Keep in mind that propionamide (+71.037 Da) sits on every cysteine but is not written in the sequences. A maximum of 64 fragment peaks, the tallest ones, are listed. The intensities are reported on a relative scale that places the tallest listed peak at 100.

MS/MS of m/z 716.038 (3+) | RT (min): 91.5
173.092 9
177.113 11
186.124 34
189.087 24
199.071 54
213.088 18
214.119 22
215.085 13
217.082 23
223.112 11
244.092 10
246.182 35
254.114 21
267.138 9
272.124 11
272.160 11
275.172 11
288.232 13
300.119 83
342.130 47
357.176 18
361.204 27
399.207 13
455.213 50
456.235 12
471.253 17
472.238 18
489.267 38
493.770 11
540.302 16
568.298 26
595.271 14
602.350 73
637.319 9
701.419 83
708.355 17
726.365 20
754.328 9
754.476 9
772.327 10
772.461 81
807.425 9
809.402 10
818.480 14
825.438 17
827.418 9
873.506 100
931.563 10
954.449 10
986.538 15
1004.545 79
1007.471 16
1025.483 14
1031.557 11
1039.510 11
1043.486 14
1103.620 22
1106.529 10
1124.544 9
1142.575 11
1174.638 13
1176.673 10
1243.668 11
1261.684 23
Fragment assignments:
- 173.092: internal TA
- 189.087: a2
- 199.071: b2-H2O
- 213.088: internal PD
- 217.082: b2
- 244.092: internal QD
- 246.182: y2
- 272.160: internal LSA
- 300.119: b3-H2O
- 342.130: internal PDE
- 357.176: internal LQD
- 361.204: y3
- 455.213: internal PDEL
- 471.253: y4-H2O
- 472.238: y4-NH3
- 489.267: y4
- 493.770: y9-H2O²⁺
- 568.298: internal PDELL
- 602.350: y5
- 701.419: y6
- 754.328: b7-H2O
- 772.461: y7
- 873.506: y8
- 954.449: b9-H2O
- 986.538: y9-H2O
- 1004.545: y9
- 1025.483: b10-H2O
- 1043.486: b10
- 1103.620: y10
- 1124.544: b11-H2O
- 1174.638: y11
- 1243.668: y12-H2O
- 1261.684: y12
Putative peptide: DTTPDELLSAVMTAVLQDVK [99%]
Modified residues: none; Chemical formula: C92H156N22O34S; Calculated mass: 2145.0875 Da; Share of listed intensity explained: 72%; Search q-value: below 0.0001; Protein match: Acetyl-CoA acyltransferase 1 (ACAA1, Q3ZC41); Residues: 58-77; Taxon: Bos taurus; Residues whose order the peaks leave open: D1-T2, T3-L8, V19-K20
Apparently also in the isolation window: NVFISPLSISSALAM[+15.9949]VLLGAK (3+), giving b2 214.119, y3 275.172, y8 818.480, y9 931.563, y12 1176.673

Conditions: The material is from Bos taurus. Protease: trypsin. The instrument used was Q Exactive HF.